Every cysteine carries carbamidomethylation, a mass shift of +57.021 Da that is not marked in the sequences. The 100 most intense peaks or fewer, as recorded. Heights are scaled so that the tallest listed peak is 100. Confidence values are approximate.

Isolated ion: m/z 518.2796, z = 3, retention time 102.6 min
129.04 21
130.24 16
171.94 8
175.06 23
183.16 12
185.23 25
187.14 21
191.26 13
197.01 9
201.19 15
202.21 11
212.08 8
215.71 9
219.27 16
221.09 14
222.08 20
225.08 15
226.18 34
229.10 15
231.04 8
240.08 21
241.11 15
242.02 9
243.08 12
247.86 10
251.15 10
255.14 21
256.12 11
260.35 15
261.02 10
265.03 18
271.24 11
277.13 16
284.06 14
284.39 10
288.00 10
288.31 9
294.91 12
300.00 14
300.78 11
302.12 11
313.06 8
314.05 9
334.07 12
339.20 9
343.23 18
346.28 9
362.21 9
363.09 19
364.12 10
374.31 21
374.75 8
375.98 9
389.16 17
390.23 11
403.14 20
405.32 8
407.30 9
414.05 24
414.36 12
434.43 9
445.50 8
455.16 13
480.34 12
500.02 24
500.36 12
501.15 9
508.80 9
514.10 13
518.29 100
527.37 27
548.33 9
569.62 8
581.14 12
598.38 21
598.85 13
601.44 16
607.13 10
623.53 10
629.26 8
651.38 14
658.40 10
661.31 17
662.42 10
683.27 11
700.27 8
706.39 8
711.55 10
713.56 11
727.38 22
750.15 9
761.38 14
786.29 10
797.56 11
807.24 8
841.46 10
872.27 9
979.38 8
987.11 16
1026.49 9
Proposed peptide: VADVEAQLEALAAPR
Certainty: 90%
Formula: C67H113N19O23
Calculated monoisotopic mass: 1551.8257 Da
Intensity explained: 9%
Backbone bonds with an ion: 4 of 14
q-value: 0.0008
Protein match: PDZ domain-containing protein (AB1Y20_013415, A0AB34IGL7)
Order not shown by the fragments: V1-E9, L11-A12, A13-P14
Explained peaks:
527.37 y5
175.06 y1
727.38 y7 or y14^2
598.38 y6
343.23 y3
1026.49 b10

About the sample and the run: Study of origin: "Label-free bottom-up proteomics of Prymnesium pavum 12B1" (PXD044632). The sample under study is from Prymnesium parvum. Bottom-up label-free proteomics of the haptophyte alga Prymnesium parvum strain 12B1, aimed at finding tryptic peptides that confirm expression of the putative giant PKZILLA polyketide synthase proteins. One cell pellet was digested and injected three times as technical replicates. Sample conditions: strain: 12B1; material: lyophilized cell pellet; extract: tryptic peptides (urea/SDS lysate). Cleavage enzyme: trypsin. Fragment spectra were generated by HCD and measured on Orbitrap Fusion. Fragment m/z values are accurate only to about 0.5.